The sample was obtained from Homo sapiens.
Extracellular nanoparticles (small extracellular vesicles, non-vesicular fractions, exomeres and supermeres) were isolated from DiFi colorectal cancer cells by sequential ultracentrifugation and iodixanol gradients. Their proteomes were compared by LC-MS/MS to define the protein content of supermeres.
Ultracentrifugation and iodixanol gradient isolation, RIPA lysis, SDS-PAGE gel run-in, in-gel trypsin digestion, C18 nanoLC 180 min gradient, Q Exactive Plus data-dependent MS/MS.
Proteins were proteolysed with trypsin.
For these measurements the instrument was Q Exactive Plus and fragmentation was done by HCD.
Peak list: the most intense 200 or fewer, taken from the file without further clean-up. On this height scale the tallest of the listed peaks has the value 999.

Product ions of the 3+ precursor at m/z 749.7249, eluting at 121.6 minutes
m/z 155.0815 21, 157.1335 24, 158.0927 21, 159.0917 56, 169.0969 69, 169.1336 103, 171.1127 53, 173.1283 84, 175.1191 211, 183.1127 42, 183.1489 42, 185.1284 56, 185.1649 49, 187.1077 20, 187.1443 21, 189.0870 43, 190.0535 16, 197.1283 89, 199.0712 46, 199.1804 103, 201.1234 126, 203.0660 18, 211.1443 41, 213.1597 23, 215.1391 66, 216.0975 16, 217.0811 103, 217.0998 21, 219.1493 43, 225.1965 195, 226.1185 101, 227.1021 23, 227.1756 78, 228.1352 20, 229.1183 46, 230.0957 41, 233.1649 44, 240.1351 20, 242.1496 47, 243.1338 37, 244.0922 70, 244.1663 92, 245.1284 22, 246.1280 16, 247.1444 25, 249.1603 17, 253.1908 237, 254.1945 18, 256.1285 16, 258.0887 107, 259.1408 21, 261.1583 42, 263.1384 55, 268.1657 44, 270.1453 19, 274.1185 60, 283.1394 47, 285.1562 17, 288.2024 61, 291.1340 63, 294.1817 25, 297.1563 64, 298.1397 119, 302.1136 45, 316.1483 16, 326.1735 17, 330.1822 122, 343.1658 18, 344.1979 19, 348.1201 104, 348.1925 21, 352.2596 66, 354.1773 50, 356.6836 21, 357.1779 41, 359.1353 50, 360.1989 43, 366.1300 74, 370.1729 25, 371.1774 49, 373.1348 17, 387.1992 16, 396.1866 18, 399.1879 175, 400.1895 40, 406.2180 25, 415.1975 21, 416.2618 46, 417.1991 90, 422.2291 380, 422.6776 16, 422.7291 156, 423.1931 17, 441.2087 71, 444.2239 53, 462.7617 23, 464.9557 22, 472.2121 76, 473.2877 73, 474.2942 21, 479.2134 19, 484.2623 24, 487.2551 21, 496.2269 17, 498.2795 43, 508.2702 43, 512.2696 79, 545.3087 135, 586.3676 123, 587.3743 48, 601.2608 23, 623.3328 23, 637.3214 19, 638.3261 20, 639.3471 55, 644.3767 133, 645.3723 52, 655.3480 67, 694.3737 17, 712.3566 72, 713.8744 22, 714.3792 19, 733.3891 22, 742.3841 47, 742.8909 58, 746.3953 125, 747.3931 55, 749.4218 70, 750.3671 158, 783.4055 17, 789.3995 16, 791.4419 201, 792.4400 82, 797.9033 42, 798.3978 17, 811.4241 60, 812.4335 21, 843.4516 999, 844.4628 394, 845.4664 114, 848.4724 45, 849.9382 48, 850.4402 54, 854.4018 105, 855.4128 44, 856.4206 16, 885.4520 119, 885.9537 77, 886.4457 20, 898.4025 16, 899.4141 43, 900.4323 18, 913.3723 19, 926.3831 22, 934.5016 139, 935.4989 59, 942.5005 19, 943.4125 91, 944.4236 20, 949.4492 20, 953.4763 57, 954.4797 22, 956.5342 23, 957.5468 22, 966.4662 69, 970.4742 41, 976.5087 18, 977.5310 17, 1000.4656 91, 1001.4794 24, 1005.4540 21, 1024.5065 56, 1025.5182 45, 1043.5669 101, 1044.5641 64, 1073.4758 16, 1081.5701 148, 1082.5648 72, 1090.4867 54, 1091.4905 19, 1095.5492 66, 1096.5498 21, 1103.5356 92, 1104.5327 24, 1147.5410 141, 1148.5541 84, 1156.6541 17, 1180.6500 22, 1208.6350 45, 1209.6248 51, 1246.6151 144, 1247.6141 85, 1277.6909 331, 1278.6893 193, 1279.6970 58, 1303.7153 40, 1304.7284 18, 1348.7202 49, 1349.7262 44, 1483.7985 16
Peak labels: 175.1191 is y1 +R | 288.2024 is y2 +L | 416.2618 is y3 +Q | 545.3087 is y4 +E | 644.3767 is y5 +V | 791.4419 is y6 +F | 934.5016 is y7 +E(+14.02) | 1081.5701 is y8 +F | 1180.6500 is y9 +V | 1277.6909 is y10 +P | 639.3471 is y10(2+) | 1348.7202 is y11 +A | 217.0811 is b2 +DT | 316.1483 is b3 +V | 417.1991 is b4 +T | 970.4742 is b10 | 158.0927 is y1-NH3 | 199.0712 is b2-H2O | 298.1397 is b3-H2O | 399.1879 is b4-H2O | 512.2696 is b5-H2O | 189.0870 is a2 | 268.1657 is internal APV | 283.1394 is internal GPQ | 297.1563 is internal PQA | 344.1979 is internal PVF | 354.1773 is internal GPQA | 357.1779 is internal VEQ | 370.1729 is internal SGPQ | 487.2551 is internal PVFE(+14.02) | 733.3891 is internal PVFE(+14.02)FV | 400.1895 is b4-H2O 13C | 792.4400 is y6 13C | 935.4989 is y7 13C | 1082.5648 is y8 13C | 1278.6893 is y10 13C | 1279.6970 is y10 13C2 | 1349.7262 is y11 13C
Peptide call: DTVTISGPQAPVFE(+14.02)FVEQLR
Estimated confidence: high, 90%
Next best: -
Monoisotopic mass: 2246.1583 Da
Mass error: -2.4 ppm
Explained intensity: 25%
Cleavages seen: 14 of 19
From protein: Fatty acid synthase (FASN, P49327)
Residues: 647-666
Measured neutral mass: 2246.153 Da